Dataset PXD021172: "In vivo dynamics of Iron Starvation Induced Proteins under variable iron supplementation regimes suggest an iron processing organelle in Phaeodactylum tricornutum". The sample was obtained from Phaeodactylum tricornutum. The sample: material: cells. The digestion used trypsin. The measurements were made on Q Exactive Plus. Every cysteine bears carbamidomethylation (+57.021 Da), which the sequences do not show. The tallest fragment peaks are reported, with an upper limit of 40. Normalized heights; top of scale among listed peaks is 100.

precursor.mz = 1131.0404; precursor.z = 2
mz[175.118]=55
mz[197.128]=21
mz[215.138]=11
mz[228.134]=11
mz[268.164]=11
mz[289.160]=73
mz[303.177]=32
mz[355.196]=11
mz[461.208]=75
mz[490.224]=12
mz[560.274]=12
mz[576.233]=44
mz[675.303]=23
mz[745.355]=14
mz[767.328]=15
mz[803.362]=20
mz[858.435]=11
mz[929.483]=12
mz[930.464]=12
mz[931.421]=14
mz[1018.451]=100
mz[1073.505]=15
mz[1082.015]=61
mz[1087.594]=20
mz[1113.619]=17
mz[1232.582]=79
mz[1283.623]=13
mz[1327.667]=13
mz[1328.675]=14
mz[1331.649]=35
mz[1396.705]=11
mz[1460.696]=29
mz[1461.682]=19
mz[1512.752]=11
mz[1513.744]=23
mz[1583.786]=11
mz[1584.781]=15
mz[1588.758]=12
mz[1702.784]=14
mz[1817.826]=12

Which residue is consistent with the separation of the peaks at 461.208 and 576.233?
Here the gap is 115.025, a match for aspartate (D) with its residue mass of 115.027.

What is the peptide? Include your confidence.
LTASADNQEVTISQQVDGDNR
How sure: 0.99
Could also be: none found

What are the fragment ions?
y9: 1018.451
y11: 1232.582
y4: 461.208
y2: 289.160
y1: 175.118
y5: 576.233
y12: 1331.649
y13: 1460.696
y6: 675.303
b2-H2O: 197.128
y7: 803.362
y15: 1702.784
y8: 931.421
y16: 1817.826
y14: 1588.758
int(QV): 228.134
b4-H2O: 355.196
b2: 215.138
b3-H2O: 268.164

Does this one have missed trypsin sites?
None.